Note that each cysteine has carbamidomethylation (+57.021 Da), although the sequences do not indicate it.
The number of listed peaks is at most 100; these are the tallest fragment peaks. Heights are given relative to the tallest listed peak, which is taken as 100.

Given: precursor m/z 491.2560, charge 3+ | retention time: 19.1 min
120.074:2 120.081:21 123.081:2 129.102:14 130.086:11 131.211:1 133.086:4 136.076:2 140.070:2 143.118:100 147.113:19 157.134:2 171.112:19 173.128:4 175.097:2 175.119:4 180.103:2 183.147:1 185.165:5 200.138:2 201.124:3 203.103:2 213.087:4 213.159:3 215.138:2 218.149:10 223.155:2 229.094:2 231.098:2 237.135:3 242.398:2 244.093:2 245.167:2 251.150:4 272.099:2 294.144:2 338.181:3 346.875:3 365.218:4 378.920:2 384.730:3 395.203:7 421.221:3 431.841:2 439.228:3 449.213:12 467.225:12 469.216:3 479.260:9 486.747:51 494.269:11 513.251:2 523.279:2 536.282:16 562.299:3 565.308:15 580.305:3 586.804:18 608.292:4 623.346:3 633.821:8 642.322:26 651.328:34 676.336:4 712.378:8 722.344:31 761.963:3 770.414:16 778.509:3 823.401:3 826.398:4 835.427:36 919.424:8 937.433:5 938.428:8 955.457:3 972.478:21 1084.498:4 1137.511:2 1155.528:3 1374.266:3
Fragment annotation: 147.11 -> y1 +K; 218.15 -> y2 +A; 365.22 -> y3 +F; 479.26 -> y4 +N; 722.34 -> y6 +NE; 835.43 -> y7 +I; 972.48 -> y8 +H; 486.75 -> y8^2+; 536.28 -> y9^2+ +V; 586.80 -> y10^2+ +T; 651.33 -> y11^2+ +Q[+0.9840]; 171.11 -> b2 +GL; 129.10 -> y1-18; 130.09 -> y1-17; 200.14 -> y2-18; 201.12 -> y2-17; 955.46 -> y8-17; 642.32 -> y11-18^2+; 143.12 -> a2; 203.10 -> int. Q[+0.9840]T-28; 213.09 -> int. Q[+0.9840]T-18; 223.16 -> int. HI-28; 231.10 -> int. Q[+0.9840]T; 237.14 -> int. VH; 244.09 -> int. NE; 251.15 -> int. HI; 338.18 -> int. TVH; 467.23 -> int. Q[+0.9840]TVH; 120.08 -> immonium F
Rank 1: GLQ[+0.9840]TVHINENFAK
Posterior probability: 99%
Calculated mass: 1470.7467 Da; Matched intensity: 70%; Cleavages seen: 10 of 12; Organism: Homo sapiens; Neutral mass: 1470.746 Da; Order taken from the database: G1-L2, N8-E9

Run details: Species sampled: Homo sapiens. Recorded for this sample: run type: fraction series; strain: HEK293; material: cells; fraction: 16. Digestion protease: trypsin. Fragmentation: HCD.